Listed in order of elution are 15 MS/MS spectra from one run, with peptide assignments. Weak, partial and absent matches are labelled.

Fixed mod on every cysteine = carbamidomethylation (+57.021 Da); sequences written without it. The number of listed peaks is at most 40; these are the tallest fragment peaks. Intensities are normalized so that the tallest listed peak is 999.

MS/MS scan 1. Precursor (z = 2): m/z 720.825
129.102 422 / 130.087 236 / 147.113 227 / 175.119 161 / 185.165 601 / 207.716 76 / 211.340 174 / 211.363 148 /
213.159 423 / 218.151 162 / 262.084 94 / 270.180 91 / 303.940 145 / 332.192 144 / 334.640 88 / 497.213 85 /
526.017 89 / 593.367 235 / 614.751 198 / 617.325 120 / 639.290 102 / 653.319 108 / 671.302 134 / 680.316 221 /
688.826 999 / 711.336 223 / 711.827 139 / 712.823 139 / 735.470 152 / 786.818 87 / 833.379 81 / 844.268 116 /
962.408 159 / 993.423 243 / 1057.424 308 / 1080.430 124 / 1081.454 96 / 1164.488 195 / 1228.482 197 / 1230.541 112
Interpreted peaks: 147.113 = y1 +K, 218.151 = y2 +A, 332.192 = y3 +N, 1057.424 = y9, 1228.482 = y11 +GN, 614.751 = y11++, 671.302 = y12++ +L, 213.159 = b2 +VL, 270.180 = b3 +G, 833.379 = b8, 962.408 = b9 +E, 129.102 = y1-H2O, 130.087 = y1-NH3, 993.423 = y9-CH4SO, 1164.488 = y11-CH4SO, 639.290 = y12-CH4SO++, 1230.541 = b12-CH4SO, 185.165 = a2, 688.826 = parent-CH4SO++, 711.827 = parent-H2O++
Putative peptide: VLGNPSNEEM[Oxidation]NAK with a sodium ion in place of a proton (+21.982 Da); the site is not settled (confidence 90%)
Organism: Mus musculus
Precursor neutral mass: 1439.635 Da

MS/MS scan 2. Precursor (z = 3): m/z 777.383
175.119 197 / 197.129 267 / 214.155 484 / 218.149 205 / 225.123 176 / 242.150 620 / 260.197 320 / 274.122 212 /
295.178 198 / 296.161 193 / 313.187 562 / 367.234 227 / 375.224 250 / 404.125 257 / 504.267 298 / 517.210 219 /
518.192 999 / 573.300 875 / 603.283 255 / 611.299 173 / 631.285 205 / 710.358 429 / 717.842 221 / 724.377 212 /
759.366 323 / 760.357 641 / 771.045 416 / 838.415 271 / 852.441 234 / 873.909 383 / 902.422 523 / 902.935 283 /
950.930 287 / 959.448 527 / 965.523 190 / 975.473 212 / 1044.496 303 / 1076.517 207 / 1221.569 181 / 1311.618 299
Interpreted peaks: 175.119 = y1 +R, 573.300 = y5, 710.358 = y6 +H, 838.415 = y7 +Q, 975.473 = y8 +H, 1076.517 = y9 +T, 717.842 = y13++, 873.909 = y16++ +PQS, 902.422 = y17++ +G, 959.448 = y18++ +N, 1044.496 = y20++ +AV, 242.150 = b2 +QL, 313.187 = b3 +A, 950.930 = y18-NH3++, 225.123 = b2-NH3, 295.178 = b3-H2O, 296.161 = b3-NH3, 214.155 = a2, 771.045 = parent-H2O+++
Putative peptide: QLAVNGPQSGSDVTHQHPETAR selected as M+1 (confidence 99%)
Bonds covered: 12 of 21
Organism: Mus musculus
Precursor neutral mass: 2329.127 Da (M+1 peak)

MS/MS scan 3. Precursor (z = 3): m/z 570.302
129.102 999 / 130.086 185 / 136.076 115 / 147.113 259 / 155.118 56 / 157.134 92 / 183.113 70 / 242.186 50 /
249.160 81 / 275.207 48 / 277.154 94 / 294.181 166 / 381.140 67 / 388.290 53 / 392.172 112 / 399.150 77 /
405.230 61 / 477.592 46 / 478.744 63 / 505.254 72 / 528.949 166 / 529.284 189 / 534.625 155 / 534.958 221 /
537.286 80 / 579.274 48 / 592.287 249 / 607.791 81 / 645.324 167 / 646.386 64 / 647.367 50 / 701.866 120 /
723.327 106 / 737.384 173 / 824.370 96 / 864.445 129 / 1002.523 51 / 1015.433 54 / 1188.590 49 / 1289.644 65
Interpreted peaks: 1002.523 = y8, 537.286 = y9++ +A, 1188.590 = y10 +D, 1289.644 = y11 +T, 645.324 = y11++, 277.154 = b2 +LY, 249.160 = a2, 136.076 = imm Y
Putative peptide: LYAATDAYAGFIIYR selected as M+1 (confidence 55%); or something else (confidence 45%)
Precursor neutral mass: 1707.884 Da (M+1 peak)

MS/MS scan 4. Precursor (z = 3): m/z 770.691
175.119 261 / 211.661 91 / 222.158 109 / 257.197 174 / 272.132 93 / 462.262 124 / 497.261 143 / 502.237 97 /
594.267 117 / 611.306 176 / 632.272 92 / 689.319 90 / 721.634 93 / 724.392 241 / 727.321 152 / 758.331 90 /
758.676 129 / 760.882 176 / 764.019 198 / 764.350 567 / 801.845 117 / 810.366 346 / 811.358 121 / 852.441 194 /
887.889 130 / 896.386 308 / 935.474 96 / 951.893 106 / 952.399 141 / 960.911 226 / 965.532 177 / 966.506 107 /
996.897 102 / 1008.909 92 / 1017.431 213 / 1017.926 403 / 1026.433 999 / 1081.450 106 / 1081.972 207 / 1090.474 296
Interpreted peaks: 175.119 = y1 +R, 497.261 = y4 +HAN, 611.306 = y5 +N, 724.392 = y6 +L, 852.441 = y7 +Q, 965.532 = y8 +I, 811.358 = y13++, 257.197 = b2 +KK, 689.319 = b6, 272.132 = y2-NH3, 594.267 = y5-NH3
Putative peptide: KKMEGDLNEM[Oxidation]EIQLNHANR with an aluminium ion in place of three protons (+23.958 Da) (unlocalised) (confidence 40%); or something else (confidence 60%)
Precursor neutral mass: 2309.051 Da

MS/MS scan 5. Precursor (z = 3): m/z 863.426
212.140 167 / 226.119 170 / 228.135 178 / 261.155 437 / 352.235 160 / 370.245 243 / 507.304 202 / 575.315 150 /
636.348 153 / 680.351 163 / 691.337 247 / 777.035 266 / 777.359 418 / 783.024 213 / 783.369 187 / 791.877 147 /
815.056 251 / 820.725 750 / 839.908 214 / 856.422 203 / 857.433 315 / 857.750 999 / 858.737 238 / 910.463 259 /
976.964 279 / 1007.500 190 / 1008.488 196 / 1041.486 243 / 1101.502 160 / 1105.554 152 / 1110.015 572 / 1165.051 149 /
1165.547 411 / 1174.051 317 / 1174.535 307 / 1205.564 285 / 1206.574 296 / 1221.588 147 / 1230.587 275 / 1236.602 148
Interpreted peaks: 261.155 = y2 +NK, 575.315 = y5 +SQV, 910.463 = y8 +IAE[Cation:Na], 691.337 = y12++, 976.964 = y17++, 1041.486 = y18++ +E, 1110.015 = y19++ +H, 1174.051 = y20++ +Q, 1230.587 = y21++ +I, 820.725 = y21+++, 370.245 = b3 +KIQ, 507.304 = b4 +H, 636.348 = b5 +E, 839.908 = b14++, 1221.588 = b21++, 1101.502 = y19-NH3++, 1165.051 = y20-H2O++, 352.235 = b3-H2O, 857.750 = parent-NH3+++, 228.135 = internal-QV
Putative peptide: KIQHELEEAEERADIAESQVNK + a sodium ion in place of a proton (+21.982 Da) (site open) (confidence 45%); or KLQHELEEAEERADIAESQVNK + a sodium ion in place of a proton (+21.982 Da) (site open) (confidence 45%)
The sequence fits with Ile and with Leu.
Precursor neutral mass: 2587.256 Da

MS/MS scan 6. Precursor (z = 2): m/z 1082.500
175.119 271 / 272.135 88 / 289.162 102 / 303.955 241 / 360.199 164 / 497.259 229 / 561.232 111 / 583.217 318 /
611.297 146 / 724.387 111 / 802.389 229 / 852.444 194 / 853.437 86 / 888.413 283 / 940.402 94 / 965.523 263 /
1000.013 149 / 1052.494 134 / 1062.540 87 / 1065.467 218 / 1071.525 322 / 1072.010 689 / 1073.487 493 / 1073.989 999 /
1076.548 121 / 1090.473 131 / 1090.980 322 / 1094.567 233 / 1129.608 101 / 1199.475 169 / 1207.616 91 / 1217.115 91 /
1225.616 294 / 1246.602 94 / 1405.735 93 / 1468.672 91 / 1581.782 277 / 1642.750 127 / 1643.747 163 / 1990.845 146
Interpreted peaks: 175.119 = y1 +R, 289.162 = y2 +N, 360.199 = y3 +A, 497.259 = y4 +H, 611.297 = y5 +N, 724.387 = y6 +L, 852.444 = y7 +Q, 965.523 = y8 +I, 1094.567 = y9 +E, 1225.616 = y10 +M, 1581.782 = y13 +LNE, 583.217 = b5, 1199.475 = b10, 272.135 = y2-NH3, 1076.548 = y9-H2O, 1207.616 = y10-H2O, 1073.487 = parent-H2O++, 1073.989 = parent-NH3++
Putative peptide: KMEGDLNEMEIQLNHANR plus a sodium ion in place of a proton (+21.982 Da), site not determined (confidence 90%)
Precursor neutral mass: 2162.985 Da

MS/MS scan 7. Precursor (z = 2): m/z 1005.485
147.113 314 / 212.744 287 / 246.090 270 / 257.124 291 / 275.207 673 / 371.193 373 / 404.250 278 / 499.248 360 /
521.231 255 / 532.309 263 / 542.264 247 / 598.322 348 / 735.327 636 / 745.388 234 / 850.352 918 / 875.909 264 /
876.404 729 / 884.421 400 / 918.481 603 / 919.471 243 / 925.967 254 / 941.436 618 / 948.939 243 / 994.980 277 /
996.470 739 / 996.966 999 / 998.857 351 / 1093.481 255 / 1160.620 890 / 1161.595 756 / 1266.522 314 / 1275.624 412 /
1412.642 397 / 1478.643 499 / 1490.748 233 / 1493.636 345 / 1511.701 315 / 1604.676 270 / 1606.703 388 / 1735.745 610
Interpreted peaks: 147.113 = y1 +K, 275.207 = y2 +K, 404.250 = y3 +E, 532.309 = y4 +Q, 918.481 = y8, 1160.620 = y10 +LE, 1275.624 = y11 +D, 1412.642 = y12 +D[Cation:Na], 1511.701 = y13 +V, 884.421 = y15++ +QQ, 948.939 = y16++ +E, 371.193 = b3 +LEQ, 499.248 = b4 +Q, 598.322 = b5 +V, 735.327 = b6 +D[Cation:Na], 850.352 = b7 +D, 1478.643 = b13, 1606.703 = b14 +Q, 1735.745 = b15 +E, 875.909 = y15-NH3++, 996.470 = parent-H2O++, 996.966 = parent-NH3++, 257.124 = internal-QQ
Putative peptide: LEQQVDDLEGSLEQEKK, carrying a sodium ion in place of a proton (+21.982 Da) at an undetermined site (confidence 90%)
Precursor neutral mass: 2008.955 Da

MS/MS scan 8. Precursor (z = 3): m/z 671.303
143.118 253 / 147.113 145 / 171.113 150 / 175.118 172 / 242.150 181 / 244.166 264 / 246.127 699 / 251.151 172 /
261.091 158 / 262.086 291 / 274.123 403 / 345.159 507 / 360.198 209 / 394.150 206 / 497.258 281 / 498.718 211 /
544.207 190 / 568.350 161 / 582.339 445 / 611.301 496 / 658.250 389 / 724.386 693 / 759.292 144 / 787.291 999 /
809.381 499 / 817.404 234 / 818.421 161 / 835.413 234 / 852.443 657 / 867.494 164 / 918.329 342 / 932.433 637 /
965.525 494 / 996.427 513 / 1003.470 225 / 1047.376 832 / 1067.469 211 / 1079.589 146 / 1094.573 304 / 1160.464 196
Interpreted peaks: 175.118 = y1 +R, 360.198 = y3 +AN, 497.258 = y4 +H, 611.301 = y5 +N, 724.386 = y6 +L, 852.443 = y7 +Q, 965.525 = y8 +I, 1094.573 = y9 +E, 544.207 = b5, 658.250 = b6 +N, 787.291 = b7 +E, 918.329 = b8 +M, 1047.376 = b9 +E, 1160.464 = b10 +I, 835.413 = y7-NH3, 242.150 = internal-IQ, 261.091 = internal-EM
Putative peptide: M[Oxidation]E[Dehydrated]GDLNEMEIQLNHANR (confidence 35%); or M[Oxidation]EGD[Dehydrated]LNEMEIQLNHANR (confidence 30%); or M[Oxidation]EGDLNE[Dehydrated]MEIQLNHANR (confidence 20%); or something else (confidence 15%)
The site of the modification is ambiguous.
Precursor neutral mass: 2010.887 Da

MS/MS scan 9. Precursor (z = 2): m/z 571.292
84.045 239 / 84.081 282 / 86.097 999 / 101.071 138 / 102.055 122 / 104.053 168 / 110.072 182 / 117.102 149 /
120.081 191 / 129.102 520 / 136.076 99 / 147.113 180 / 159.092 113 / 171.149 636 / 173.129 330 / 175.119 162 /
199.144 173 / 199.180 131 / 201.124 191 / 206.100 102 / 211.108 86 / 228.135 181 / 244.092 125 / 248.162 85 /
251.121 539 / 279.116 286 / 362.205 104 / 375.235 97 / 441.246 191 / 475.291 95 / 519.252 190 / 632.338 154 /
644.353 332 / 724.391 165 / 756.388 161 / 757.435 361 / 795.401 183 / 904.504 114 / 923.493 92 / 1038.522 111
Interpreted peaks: 147.113 = y1 +K, 248.162 = y2 +T, 475.291 = y4 +AR, 519.252 = b4, 129.102 = y1-H2O, 102.055 = a1, 362.205 = a3, 84.045 = imm E-H2O, 84.081 = imm K-NH3, 86.097 = imm L/I, 104.053 = imm M, 120.081 = imm F
Putative peptide: ELFEM[Oxidation]ARTK selected as M+1 (confidence 55%); or something else (confidence 45%)
Precursor neutral mass: 1140.569 Da (M+1 peak)

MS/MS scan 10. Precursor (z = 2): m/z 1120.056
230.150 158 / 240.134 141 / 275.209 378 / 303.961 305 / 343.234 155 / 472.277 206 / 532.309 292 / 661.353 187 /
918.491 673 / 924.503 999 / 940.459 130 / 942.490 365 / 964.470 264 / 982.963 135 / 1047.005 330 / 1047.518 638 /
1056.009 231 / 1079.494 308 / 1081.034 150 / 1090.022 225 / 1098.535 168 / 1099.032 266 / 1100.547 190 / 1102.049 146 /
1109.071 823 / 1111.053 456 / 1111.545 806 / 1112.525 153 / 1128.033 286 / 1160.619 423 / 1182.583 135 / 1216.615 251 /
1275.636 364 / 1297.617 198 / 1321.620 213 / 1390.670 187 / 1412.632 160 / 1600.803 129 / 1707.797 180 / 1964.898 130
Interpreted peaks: 275.209 = y2 +KK, 532.309 = y4 +QE, 661.353 = y5 +E, 918.491 = y8 +GSL, 1047.518 = y9 +E, 1160.619 = y10 +L, 1297.617 = y11 +D[Cation:Na], 1412.632 = y12 +D, 230.150 = b2 +TK, 343.234 = b3 +L, 472.277 = b4 +E, 942.490 = b8, 1079.494 = b9 +D[Cation:Na], 1321.620 = b11 +LE, 1707.797 = b15, 1964.898 = b17 +QE, 982.963 = b17++, 1047.005 = b18++ +K, 1111.053 = parent-H2O++, 1111.545 = parent-NH3++
Putative peptide: TKLEQQVDDLEGSLEQEKK with a sodium ion in place of a proton (+21.982 Da); the site is not settled (confidence 90%)
Precursor neutral mass: 2238.097 Da

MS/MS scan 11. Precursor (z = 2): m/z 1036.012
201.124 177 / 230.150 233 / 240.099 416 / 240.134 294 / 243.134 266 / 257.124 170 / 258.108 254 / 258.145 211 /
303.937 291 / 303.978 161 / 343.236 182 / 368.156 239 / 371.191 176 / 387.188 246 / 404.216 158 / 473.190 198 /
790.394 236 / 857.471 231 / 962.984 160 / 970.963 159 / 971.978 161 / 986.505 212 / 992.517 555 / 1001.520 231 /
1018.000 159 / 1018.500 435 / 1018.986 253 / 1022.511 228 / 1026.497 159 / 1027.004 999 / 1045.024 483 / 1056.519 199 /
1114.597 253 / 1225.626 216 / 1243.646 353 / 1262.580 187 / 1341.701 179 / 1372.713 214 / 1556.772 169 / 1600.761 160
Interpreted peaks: no ion series assigned
Putative peptide: no confident match
Precursor neutral mass: 2070.009 Da

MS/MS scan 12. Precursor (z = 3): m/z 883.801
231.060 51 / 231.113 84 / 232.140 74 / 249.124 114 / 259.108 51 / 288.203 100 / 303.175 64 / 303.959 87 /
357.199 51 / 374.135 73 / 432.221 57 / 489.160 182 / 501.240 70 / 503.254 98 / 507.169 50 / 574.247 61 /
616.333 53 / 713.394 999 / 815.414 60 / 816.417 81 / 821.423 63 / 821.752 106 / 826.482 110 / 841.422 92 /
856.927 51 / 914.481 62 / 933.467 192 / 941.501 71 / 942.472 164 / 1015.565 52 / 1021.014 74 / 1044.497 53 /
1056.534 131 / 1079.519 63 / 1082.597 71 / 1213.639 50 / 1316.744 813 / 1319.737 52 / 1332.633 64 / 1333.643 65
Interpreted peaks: 232.140 = y2 +GR, 501.240 = y5 +PGD, 815.414 = y7 +WK, 914.481 = y8 +V, 821.423 = y22+++, 816.417 = y7 isotope, 821.752 = y22+++ isotope
Putative peptide: LAPPEVPQTYHDTALVVWKPGDGR selected as M+3 (confidence 55%); or something else (confidence 45%)
Precursor neutral mass: 2648.381 Da (M+3 peak)

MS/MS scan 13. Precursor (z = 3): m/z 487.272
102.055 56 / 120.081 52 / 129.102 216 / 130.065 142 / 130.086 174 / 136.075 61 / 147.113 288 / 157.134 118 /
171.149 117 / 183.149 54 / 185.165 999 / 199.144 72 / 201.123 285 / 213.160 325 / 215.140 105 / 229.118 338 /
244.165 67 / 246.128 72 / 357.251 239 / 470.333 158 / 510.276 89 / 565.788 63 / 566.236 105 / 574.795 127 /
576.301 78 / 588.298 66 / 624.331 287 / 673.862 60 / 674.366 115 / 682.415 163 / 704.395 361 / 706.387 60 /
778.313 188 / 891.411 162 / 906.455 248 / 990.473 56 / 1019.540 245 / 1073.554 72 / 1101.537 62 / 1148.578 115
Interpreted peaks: 147.113 = y1 +K, 357.251 = y3 +PL, 470.333 = y4 +L, 682.415 = y6 +PD, 906.455 = y8 +SD[Cation:Na], 1019.540 = y9 +I, 510.276 = y9++, 1148.578 = y10 +E, 574.795 = y10++, 624.331 = y11++ +V, 673.862 = y12++ +V, 213.160 = b2 +LV, 990.473 = b9, 129.102 = y1-H2O, 130.086 = y1-NH3, 565.788 = y10-H2O++, 185.165 = a2, 171.149 = internal-VV-CO, 199.144 = internal-VV, 201.123 = internal-IS, 229.118 = internal-VE, 102.055 = imm E
Putative peptide: LVVEISDPDLPLK and a sodium ion in place of a proton (+21.982 Da), position not fixed by the fragments (confidence 90%)
Organism: Mus musculus
Precursor neutral mass: 1458.794 Da

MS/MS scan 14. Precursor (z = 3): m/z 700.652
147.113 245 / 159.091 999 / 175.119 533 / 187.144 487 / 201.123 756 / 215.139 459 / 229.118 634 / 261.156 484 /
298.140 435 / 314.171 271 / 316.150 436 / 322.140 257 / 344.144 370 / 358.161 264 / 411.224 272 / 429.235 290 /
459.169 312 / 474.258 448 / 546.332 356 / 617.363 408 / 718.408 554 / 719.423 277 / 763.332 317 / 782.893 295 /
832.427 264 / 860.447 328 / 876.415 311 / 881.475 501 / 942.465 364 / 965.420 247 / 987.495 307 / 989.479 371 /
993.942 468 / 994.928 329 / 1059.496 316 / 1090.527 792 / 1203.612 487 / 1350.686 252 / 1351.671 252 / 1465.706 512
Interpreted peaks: 147.113 = y1 +K, 474.258 = y4 +PTE, 763.332 = y6 +CE, 876.415 = y7 +I, 965.420 = y16++, 993.942 = y17++ +G, 229.118 = y4-NH3++, 159.091 = imm W
Putative peptide: IGGSEEMAWLQICEPTEK, carrying a sodium ion in place of a proton (+21.982 Da) at an undetermined site (confidence 40%); or something else (confidence 60%)
Precursor neutral mass: 2098.934 Da

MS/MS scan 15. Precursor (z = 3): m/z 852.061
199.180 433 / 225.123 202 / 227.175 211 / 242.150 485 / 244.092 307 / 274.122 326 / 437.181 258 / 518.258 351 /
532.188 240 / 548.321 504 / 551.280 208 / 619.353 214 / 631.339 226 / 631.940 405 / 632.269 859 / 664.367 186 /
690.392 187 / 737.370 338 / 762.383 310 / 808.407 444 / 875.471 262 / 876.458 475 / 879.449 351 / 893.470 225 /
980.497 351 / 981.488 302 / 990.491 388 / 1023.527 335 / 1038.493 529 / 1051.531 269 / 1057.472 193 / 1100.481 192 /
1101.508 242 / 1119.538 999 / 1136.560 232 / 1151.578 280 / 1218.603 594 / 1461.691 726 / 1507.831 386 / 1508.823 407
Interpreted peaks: 1038.493 = y9, 1151.578 = y10 +L, 1100.481 = y20++, 227.175 = b2 +IL, 199.180 = a2
Putative peptide: ILQSSSEVGYDAMLGDFVNMVEK plus a sodium ion in place of a proton (+21.982 Da), site not determined (confidence 40%); or something else (confidence 60%)
Precursor neutral mass: 2553.161 Da

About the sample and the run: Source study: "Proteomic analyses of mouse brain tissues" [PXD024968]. Organism of origin: Mus musculus. The sample was digested using trypsin. The mass spectrometer used was Q Exactive HF, with HCD as the fragmentation method.